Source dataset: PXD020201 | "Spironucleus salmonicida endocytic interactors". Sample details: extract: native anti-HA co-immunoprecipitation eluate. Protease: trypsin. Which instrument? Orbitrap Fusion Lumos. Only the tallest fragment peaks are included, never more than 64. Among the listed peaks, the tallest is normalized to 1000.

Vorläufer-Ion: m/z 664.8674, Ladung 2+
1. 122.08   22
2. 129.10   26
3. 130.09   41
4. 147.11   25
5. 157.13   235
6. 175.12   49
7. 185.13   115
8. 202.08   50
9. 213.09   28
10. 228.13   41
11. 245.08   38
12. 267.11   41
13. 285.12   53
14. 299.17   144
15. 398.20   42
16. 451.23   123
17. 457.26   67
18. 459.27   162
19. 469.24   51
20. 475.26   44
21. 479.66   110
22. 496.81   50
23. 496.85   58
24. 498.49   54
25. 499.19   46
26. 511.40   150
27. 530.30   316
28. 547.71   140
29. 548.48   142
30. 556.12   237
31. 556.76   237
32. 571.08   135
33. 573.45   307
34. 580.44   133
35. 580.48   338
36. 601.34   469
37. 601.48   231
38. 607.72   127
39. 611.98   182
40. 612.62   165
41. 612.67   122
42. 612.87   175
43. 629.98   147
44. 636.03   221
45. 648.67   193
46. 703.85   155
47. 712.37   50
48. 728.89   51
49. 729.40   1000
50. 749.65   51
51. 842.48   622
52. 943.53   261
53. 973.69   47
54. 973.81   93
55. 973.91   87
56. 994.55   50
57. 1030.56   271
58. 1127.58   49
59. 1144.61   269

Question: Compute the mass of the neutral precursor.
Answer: Taking the proton mass 1.00728 off the m/z and then multiplying by 2 gives 1327.720 Da.

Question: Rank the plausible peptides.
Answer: AINSTIQAAGNIR [99%]

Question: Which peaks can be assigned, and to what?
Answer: a2 at 157.13; y1 at 175.12; b2 at 185.13; int NS at 202.08; int IN at 228.13; b3 at 299.17; y4 at 459.27; b5-H2O at 469.24; y5 at 530.30; y6 at 601.34; y7-NH3 at 712.37; y7 at 729.40; y8 at 842.48; y9 at 943.53; y10 at 1030.56; y11-NH3 at 1127.58; y11 at 1144.61